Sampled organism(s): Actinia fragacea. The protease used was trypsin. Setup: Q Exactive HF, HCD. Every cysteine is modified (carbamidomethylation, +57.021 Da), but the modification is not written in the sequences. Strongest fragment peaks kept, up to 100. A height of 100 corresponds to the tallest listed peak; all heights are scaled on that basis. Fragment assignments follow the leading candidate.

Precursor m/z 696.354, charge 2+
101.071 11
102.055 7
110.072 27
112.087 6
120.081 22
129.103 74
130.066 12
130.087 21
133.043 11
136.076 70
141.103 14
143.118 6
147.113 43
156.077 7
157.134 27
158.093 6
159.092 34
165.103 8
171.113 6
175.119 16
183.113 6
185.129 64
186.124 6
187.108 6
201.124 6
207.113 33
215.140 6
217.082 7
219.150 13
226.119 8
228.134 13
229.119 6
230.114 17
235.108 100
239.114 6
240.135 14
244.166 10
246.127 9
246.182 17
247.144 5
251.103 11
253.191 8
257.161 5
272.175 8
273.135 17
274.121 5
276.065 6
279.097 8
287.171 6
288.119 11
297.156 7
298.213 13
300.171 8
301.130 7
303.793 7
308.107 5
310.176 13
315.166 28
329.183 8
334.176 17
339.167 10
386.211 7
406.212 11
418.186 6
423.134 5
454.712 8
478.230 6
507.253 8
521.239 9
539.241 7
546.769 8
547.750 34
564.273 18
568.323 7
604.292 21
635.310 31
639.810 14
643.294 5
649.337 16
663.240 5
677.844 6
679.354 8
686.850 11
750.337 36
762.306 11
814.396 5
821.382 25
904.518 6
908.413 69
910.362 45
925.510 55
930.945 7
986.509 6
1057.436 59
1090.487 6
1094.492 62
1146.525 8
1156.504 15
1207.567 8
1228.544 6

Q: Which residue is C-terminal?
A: Lysine [K].

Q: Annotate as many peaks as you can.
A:
y1: 147.113
y2: 246.182
y3: 406.212
y4: 521.239
y5: 649.337
y7: 821.382
y8: 908.413
y8²⁺: 454.712
y9: 1094.492
y9²⁺: 547.750
y10: 1207.567
y10²⁺: 604.292
y11²⁺: 639.810
b2: 185.129
b3: 298.213
b10: 1146.525
y1-H2O: 129.103
y1-NH3: 130.087
y9-NH3²⁺: 539.241
a2: 157.134
imm. C(cam): 133.043
imm. W: 159.092

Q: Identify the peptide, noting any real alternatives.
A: IAIWSGDKDCVK
Confidence in the match: very strong

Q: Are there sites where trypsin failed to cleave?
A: Number missed: 1, directly after K8.

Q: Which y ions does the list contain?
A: y1, y2, y3, y4, y5, y7, y8, y9, y10 and y11.

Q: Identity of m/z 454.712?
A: It is y8²⁺ at m/z 454.712: the last 8 residues (SGDKDCVK), charge 2+.